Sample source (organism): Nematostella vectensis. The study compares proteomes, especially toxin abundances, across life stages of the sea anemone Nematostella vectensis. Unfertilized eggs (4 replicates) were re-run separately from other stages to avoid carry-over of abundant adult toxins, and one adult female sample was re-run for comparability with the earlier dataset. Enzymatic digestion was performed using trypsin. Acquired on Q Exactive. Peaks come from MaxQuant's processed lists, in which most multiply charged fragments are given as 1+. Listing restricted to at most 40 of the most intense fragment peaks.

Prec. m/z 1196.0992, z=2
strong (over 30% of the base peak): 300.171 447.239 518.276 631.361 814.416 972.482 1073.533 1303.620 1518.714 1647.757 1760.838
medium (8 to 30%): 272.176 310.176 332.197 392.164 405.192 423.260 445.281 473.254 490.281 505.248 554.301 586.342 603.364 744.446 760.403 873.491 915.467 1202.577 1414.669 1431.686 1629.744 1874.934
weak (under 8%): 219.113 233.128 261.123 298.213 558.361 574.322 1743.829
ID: LWFAILESQTETGTPYMLYK
Certainty: 0.99
Mods: none
Molecular formula: C113H167N23O32S
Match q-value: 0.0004
Protein match: Ribonucleoside-diphosphate reductase (NEMVEDRAFT_v1g158066, A7RFW8)
Species: Nematostella vectensis
Precursor neutral mass: 2390.184 Da
Stretches of unproven order: L1-W2, P15-Y16, Y19-K20
Annotation:
  310.176 y2
  423.260 y3
  554.301 y4
  814.416 y6
  915.467 y7
  972.482 y8
  1073.533 y9
  1202.577 y10
  1303.620 y11
  1431.686 y12
  1518.714 y13
  1647.757 y14
  1760.838 y15
  300.171 b2
  447.239 b3
  518.276 b4
  631.361 b5
  744.446 b6
  873.491 b7
  1629.744 y14-H2O
  272.176 a2
  490.281 a4
  603.364 a5
  219.113 internal FA
  233.128 internal PY-CO
  261.123 internal PY
  298.213 internal AIL
  332.197 internal FAI
  392.164 internal PYM
  405.192 internal WFA
  445.281 internal FAIL
  505.248 internal PYML